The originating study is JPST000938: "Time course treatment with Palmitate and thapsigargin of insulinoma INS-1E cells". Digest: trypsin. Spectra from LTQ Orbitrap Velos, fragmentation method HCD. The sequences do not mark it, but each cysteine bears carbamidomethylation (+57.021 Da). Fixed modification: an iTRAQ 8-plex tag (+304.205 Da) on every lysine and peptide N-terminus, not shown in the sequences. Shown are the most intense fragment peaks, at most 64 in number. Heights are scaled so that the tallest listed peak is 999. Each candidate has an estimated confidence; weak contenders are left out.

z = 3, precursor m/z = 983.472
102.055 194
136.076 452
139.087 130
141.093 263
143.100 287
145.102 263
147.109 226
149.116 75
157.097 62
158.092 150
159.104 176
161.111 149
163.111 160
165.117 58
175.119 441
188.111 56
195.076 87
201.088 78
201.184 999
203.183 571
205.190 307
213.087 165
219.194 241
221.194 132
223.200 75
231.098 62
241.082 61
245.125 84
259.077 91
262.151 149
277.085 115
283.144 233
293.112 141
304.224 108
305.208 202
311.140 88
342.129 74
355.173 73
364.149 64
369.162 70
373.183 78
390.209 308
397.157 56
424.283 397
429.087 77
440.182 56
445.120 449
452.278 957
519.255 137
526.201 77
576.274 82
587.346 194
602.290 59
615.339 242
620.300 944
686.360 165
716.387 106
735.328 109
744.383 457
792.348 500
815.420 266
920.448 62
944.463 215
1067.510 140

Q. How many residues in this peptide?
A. Its length is 19 residues.

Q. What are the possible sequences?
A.
- FYEAEM(+15.99)EELDFKGDTEQSR: 99%

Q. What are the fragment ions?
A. b1 452.278 | y5 620.300 | y7 792.348 | b3 744.383 | Imm-Y 136.076 | y1 175.119 | a1 424.283 | y3 390.209 | b4 815.420 | b2 615.339 | b5 944.463 | intact tag 305.208 | a2 587.346 | Imm-E 102.055 | y9^2+ 686.360 | int TE-H2O 213.087 | y1-NH3 158.092 | y2 262.151 | int YE 293.112 | y15^2+ 1067.510 | y4 519.255 | int EM(+15.99) 277.085 | y6 735.328 | a3 716.387 | int EM(+15.99)-H2O 259.077 | y2-NH3 245.125 | int EA 201.088 | y3-NH3 373.183 | int YEA 364.149 | int TE 231.098 | y13-H2O^2+ 920.448 | y5-H2O 602.290